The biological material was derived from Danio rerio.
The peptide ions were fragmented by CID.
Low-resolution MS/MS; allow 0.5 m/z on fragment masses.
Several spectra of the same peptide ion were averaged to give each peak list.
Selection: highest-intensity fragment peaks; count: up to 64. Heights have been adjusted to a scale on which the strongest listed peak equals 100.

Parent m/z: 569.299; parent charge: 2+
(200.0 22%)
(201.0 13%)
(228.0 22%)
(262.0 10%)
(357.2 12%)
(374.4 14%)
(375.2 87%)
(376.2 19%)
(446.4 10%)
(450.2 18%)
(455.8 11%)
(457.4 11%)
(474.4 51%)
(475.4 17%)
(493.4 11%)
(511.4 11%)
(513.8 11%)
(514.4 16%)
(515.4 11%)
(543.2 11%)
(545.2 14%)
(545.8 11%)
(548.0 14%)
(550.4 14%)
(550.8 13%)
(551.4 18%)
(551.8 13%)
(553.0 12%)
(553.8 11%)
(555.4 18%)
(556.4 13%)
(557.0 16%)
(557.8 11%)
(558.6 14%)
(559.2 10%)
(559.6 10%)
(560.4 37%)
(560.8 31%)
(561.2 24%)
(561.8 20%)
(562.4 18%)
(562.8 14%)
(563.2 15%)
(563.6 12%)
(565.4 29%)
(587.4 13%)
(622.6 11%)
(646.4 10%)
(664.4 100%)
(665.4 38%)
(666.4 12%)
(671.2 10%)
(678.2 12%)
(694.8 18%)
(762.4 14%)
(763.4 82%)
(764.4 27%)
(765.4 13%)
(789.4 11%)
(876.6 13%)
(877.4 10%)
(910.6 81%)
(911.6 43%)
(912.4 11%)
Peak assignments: 262.0 -> y2 +SR | 450.2 -> y4 +TS | 565.4 -> y5 +D | 664.4 -> y6 +V | 763.4 -> y7 +V | 910.6 -> y8 +F | 228.0 -> b2 +NL | 375.2 -> b3 +F | 474.4 -> b4 +V | 789.4 -> b7 +VDT | 876.6 -> b8 +S | 357.2 -> b3-H2O | 457.4 -> b4-NH3 | 555.4 -> b5-H2O | 446.4 -> a4 | 560.4 -> p-H2O 2+ | 376.2 -> b3 isotope | 475.4 -> b4 isotope | 665.4 -> y6 isotope | 764.4 -> y7 isotope | 911.6 -> y8 isotope
Best hit: NLFVVDTSSR (very high, 99%)
Modifications: none; Molecular formula: C49H80N14O17; Calculated monoisotopic mass: 1136.5826 Da; Matched intensity: 55%; Backbone bonds with an ion: 7 of 9